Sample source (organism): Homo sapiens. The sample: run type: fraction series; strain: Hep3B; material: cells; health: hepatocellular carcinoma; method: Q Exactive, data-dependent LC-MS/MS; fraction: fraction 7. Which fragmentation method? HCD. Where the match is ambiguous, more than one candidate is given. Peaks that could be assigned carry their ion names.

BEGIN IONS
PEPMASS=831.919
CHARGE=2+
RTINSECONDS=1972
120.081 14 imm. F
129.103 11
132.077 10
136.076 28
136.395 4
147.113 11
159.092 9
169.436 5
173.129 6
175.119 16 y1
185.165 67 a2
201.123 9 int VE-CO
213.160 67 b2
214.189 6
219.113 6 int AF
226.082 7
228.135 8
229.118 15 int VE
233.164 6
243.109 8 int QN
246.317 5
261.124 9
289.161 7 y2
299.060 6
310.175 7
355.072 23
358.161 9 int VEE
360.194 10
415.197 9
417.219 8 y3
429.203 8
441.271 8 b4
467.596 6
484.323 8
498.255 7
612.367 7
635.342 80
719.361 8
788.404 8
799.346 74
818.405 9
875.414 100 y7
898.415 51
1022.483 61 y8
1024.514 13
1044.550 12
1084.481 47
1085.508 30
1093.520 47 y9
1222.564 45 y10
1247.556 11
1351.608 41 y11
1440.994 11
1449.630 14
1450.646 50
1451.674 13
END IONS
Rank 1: VLVEEAFGC(cam)QLQNR
Assignment confidence: 0.99
Modified residues: carbamidomethylation on C9; Formula: C71H115N21O23S; Share of listed intensity explained: 45%; Protein: Nondiscriminating glutamyl-tRNA synthetase EARS2, mitochondrial (EARS2, Q5JPH6); Location: 378-391; Species: Homo sapiens; Precursor neutral mass: 1661.823 Da; Stretches of unproven order: V1-L2, G8-L11